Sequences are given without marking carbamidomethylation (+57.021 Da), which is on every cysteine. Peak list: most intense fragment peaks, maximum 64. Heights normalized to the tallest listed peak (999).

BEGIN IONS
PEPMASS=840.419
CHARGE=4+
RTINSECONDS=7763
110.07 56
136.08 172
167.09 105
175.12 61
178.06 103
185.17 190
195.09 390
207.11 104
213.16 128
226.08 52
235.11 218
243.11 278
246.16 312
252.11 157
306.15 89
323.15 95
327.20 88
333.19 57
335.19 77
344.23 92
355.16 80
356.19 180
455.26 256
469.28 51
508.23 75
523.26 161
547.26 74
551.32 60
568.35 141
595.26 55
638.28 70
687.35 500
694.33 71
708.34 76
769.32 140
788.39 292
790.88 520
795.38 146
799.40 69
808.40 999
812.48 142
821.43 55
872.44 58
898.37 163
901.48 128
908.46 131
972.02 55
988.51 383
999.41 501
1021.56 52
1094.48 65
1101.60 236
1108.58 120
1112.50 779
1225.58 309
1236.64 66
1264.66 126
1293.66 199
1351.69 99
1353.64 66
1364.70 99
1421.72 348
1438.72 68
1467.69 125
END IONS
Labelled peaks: {"333.19": "y2", "687.35": "y5", "788.39": "y6", "901.48": "y7", "988.51": "y8", "1101.60": "y9", "1264.66": "y10", "1351.69": "y11", "1438.72": "y12", "872.44": "y15(2+)", "1364.70": "y24(2+)", "808.40": "b15(2+)", "799.40": "b15-H2O(2+)", "306.15": "internal-YAA", "355.16": "internal-PEQ", "136.08": "immonium Y"}
Leading candidate: [Acetyl]-TGVETTTPSKQSNNKYAASSYLSLTPEQWK
Match confidence: 90%
Other contenders: n/a
Modifications: acetylation on the N-terminus
Formula: C147H228N38O52
Intensity explained: 31%
Protein's organism: Homo sapiens
Stretches of unproven order: T1-T6, T7-K15, Y16-A18, P26-Q28, W29-K30

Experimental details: The biological source of the sample is Homo sapiens. Sample conditions: material: stimulated saliva; extract: LysC and trypsin digest; method: nano-LC C18 reversed phase, Q Exactive HF, top12 DDA HCD. Fragmentation | HCD.